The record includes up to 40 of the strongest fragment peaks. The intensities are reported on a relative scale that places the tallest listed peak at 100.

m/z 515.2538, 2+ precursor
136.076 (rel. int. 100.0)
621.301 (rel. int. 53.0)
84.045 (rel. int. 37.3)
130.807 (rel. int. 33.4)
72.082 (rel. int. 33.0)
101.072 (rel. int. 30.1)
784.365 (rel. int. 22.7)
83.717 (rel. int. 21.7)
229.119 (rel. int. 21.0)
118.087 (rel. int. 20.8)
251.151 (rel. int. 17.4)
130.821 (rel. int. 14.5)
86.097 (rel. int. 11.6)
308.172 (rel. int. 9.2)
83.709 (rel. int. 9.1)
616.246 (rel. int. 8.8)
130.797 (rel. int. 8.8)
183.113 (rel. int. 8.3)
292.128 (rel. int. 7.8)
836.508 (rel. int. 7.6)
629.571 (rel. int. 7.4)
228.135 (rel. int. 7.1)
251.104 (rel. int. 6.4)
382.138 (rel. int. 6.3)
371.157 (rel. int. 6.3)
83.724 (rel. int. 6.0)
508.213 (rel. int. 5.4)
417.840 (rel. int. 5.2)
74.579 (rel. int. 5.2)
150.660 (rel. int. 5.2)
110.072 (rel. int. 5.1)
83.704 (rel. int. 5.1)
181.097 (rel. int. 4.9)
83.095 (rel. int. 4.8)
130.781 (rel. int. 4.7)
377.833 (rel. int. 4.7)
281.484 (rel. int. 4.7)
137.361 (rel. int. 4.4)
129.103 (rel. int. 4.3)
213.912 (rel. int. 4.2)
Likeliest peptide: IHGPTDYQV
Confidence: 99%
Modified residues: none | Theoretical neutral mass: 1028.4927 Da | Precursor error: +0.3 ppm | Cleavages seen: 5 of 8 | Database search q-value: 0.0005 | Order not shown by the fragments: I1-H2, P4-D6
Fragment matches:
imm(Y) 136.08
b6 621.30
imm(Q-NH3) 84.05
imm(V) 72.08
imm(Q) 101.07
b7 784.37
y2-NH3 229.12
y1 118.09
b2 251.15
imm(L/I) 86.10
b3 308.17
internal-YQ 292.13
y2-H2O 228.14
internal-GPTD 371.16
imm(H) 110.07

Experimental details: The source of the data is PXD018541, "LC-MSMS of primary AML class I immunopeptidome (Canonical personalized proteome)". Species: Homo sapiens. Experimental condition: material: leukemic blasts; clinical group: acute myeloid leukemia; extract: MHC class I peptides. The spectra come from peptides that were not subjected to protease digestion. Which instrument? Q Exactive HF.